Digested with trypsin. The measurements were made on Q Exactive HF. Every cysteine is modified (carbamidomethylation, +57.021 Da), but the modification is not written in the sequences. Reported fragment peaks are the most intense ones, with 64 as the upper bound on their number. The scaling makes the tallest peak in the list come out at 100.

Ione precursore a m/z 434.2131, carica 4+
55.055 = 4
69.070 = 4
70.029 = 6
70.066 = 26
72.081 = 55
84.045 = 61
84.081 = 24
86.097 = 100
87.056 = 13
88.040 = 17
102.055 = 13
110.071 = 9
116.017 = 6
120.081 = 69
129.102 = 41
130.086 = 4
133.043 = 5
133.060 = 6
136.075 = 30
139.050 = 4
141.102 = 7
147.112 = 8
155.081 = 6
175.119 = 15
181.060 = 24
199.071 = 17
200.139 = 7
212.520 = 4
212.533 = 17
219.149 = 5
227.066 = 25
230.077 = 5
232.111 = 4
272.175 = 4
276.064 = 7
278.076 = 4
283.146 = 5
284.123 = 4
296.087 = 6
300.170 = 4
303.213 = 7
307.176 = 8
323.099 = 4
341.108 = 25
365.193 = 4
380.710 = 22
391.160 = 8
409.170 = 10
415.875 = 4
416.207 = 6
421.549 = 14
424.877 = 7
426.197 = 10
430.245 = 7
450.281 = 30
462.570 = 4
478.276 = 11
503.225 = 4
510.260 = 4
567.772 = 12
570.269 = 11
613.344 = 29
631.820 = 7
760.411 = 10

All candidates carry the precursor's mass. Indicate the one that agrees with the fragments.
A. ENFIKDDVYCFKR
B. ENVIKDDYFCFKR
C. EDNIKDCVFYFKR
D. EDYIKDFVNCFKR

Best fit: C

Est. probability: 99%
Fragment matches: 72.081 immonium V; 84.045 immonium E-H2O; 84.081 immonium K-NH3; 86.097 immonium L/I; 87.056 immonium N; 88.040 immonium D; 102.055 a1+; 120.081 immonium F; 133.043 immonium C(cam); 136.075 immonium Y; 175.119 y1+; 227.066 b2-H2O+; 230.077 int. DN; 276.064 int. DC; 303.213 y2+; 307.176 y4++; 341.108 b3-H2O+; 380.710 y5++; 421.549 y9+++; 430.245 y6++; 450.281 y3+; 503.225 int. KDCV; 510.260 y7++; 567.772 y8++; 613.344 y4+; 631.820 y9++; 760.411 y5+